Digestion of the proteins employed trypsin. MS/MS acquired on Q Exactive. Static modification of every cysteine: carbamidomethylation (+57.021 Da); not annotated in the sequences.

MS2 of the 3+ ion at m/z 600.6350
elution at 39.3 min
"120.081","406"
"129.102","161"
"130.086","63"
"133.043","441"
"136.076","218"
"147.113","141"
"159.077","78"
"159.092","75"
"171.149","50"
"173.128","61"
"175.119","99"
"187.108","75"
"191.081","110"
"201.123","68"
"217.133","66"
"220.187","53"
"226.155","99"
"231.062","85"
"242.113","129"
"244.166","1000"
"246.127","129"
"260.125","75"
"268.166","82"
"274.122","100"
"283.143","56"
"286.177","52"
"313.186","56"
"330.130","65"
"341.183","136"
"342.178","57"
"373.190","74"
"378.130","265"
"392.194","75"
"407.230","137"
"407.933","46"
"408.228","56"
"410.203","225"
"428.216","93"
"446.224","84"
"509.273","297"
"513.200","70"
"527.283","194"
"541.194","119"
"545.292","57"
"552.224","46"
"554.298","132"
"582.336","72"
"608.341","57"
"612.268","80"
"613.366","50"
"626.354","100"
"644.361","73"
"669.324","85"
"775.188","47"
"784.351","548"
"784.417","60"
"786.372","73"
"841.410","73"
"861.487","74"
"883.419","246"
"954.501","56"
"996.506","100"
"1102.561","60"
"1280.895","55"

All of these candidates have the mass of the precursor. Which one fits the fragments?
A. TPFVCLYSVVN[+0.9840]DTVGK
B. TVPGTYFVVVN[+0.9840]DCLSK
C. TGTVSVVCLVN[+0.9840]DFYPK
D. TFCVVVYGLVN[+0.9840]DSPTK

Choose C, TGTVSVVCLVN[+0.9840]DFYPK. b and y ions matched: 1 for A, 2 for B, 13 for C and 1 for D.

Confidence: 99%
Peak labels: y1 +K at 147.113; y2 +P at 244.166; y3 +Y at 407.230; y4 +F at 554.298; y5 +D at 669.324; y6 +N[+0.9840] at 784.351; y7 +V at 883.419; y8 +L at 996.506; b2 +TG at 159.077; b3 +T at 260.125; b5 +VS at 446.224; b6 +V at 545.292; b7 +V at 644.361; y1-H2O at 129.102; y1-NH3 at 130.086; y2-H2O at 226.155; y15-NH3(2+) at 841.410; b3-H2O at 242.113; b4-H2O at 341.183; b5-H2O at 428.216; b6-H2O at 527.283; b7-H2O at 626.354; TV-CO internal at 173.128; VS internal at 187.108; TV internal at 201.123; N[+0.9840]D internal at 231.062; CL-CO internal at 246.127; VSV-H2O internal at 268.166; CL internal at 274.122; VSV internal at 286.177; VN[+0.9840]D internal at 330.130; VCL internal at 373.190; N[+0.9840]DF internal at 378.130; N[+0.9840]DFY internal at 541.194; immonium F at 120.081; immonium C(cam) at 133.043; immonium Y at 136.076